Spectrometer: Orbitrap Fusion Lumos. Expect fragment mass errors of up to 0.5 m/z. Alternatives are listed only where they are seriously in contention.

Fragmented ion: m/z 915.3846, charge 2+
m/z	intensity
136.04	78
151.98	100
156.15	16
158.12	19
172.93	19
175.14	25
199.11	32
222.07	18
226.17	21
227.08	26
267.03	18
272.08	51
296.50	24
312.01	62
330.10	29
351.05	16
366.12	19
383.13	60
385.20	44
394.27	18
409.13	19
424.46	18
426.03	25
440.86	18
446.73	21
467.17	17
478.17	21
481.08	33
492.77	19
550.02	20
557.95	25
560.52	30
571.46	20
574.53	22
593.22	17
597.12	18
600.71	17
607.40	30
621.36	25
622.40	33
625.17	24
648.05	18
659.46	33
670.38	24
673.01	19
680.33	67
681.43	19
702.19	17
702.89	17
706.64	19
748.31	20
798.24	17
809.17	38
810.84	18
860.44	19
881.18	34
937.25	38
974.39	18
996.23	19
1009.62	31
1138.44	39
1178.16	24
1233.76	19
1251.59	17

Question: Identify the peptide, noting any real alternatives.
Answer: S(ph)ES(ph)DLEEAEPVVIPR
Estimated confidence: confident
Competing matches: none close

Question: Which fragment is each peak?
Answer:
ion	m/z
y1	175.14
y2	272.08
y3	385.20
y6	680.33
y7	809.17
y8^2	440.86
y9	1009.62
y10	1138.44
y11	1251.59
y4-NH3	467.17
b2-H3PO4	199.11
b3-H3PO4	366.12
b4-H3PO4	481.08
y6 13C	681.43

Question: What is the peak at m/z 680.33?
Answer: Assignment for m/z 680.33: y6, i.e. the last 6 residues (PVVIPR), charge 1+.

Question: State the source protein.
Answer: DNA topoisomerase 2-beta (Top2b, Q64511), residues 1330 to 1344.

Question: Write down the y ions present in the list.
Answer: y1, y2, y3, y6, y7, y8, y9, y10 and y11.